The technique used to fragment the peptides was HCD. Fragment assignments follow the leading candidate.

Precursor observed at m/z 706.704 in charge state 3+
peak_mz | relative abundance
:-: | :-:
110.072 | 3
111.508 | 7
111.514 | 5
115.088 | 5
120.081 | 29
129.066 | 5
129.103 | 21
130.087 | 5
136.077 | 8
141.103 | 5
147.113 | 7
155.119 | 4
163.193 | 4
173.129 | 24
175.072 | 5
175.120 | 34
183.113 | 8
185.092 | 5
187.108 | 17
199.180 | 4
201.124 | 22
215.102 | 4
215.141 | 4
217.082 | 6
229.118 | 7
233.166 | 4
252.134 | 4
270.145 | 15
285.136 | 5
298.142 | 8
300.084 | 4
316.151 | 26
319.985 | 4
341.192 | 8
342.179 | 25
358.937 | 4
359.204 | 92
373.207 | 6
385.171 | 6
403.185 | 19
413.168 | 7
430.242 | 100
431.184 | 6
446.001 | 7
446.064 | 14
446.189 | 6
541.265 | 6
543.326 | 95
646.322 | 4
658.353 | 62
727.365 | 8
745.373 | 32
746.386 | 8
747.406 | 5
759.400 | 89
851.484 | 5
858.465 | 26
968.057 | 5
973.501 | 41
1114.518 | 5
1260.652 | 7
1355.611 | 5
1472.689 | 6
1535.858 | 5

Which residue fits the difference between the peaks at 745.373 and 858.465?
The peaks are 113.092 apart, matching leucine or isoleucine (L/I) with residue mass 113.084.

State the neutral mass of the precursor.
The expression (m/z − 1.00728) × 3 evaluates to 2117.090 Da.

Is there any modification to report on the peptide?
No modification to report.

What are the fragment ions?
* 175.120 = y1
* 359.204 = y3
* 430.242 = y4
* 543.326 = y5
* 658.353 = y6
* 759.400 = y7
* 973.501 = y9
* 187.108 = b2
* 745.373 = b7
* 858.465 = b8
* 341.192 = y3-H2O
* 342.179 = y3-NH3
* 727.365 = b7-H2O
* 173.129 = int. SI-CO
* 175.072 = int. SS
* 183.113 = int. SI-H2O
* 185.092 = int. PS
* 201.124 = int. SI
* 215.102 = int. DV
* 217.082 = int. TD
* 229.118 = int. LD
* 298.142 = int. DSI-H2O
* 316.151 = int. DSI
* 403.185 = int. SSLD
* 446.189 = int. SKDD

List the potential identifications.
{"VSKDDSIISSLDVTDIAPSR": "almost certain, 99%"}

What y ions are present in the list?
y1, y3, y4, y5, y6, y7 and y9.

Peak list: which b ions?
b2, b7 and b8.

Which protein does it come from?
DNA repair protein XRCC4 (XRCC4, Q13426), residues 251 to 270.